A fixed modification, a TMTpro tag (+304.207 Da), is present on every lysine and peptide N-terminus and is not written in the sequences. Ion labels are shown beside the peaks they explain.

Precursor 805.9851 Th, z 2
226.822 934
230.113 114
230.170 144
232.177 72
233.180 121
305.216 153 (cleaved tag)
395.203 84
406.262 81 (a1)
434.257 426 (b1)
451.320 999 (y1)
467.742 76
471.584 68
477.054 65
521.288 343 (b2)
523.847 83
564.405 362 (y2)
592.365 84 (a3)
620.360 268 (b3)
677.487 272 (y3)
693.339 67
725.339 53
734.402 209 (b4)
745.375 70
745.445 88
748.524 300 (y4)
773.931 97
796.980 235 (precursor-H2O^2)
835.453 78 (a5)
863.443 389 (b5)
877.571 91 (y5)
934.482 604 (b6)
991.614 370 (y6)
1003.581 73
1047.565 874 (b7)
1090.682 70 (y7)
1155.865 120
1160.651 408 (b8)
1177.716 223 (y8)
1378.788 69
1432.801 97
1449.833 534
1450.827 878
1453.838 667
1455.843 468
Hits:
- ESVNEALIK (0.99)
Monoisotopic mass: 1609.9536 Da
Bond coverage: 8 of 8
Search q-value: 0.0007
From protein: Glyceraldehyde-3-phosphate dehydrogenase (gapdh, Q6MP20)
Position in protein: 255-263
Taxon: Bdellovibrio bacteriovorus
Precursor neutral mass: 1609.956 Da

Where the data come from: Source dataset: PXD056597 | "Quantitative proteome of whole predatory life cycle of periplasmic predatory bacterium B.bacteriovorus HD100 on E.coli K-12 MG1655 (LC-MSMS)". The specimen is from Bdellovibrio bacteriovorus HD100. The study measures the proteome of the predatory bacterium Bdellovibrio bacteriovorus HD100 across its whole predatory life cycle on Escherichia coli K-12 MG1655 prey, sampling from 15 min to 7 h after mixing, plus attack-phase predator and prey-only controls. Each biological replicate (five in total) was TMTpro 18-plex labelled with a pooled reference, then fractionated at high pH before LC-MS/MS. Sample details: strain: HD100 and K-12 MG1655; material: cell pellet; genotype: wild type; medium: Ca/HEPES buffer. The enzyme used for digestion was trypsin. The instrument was Orbitrap Fusion Lumos.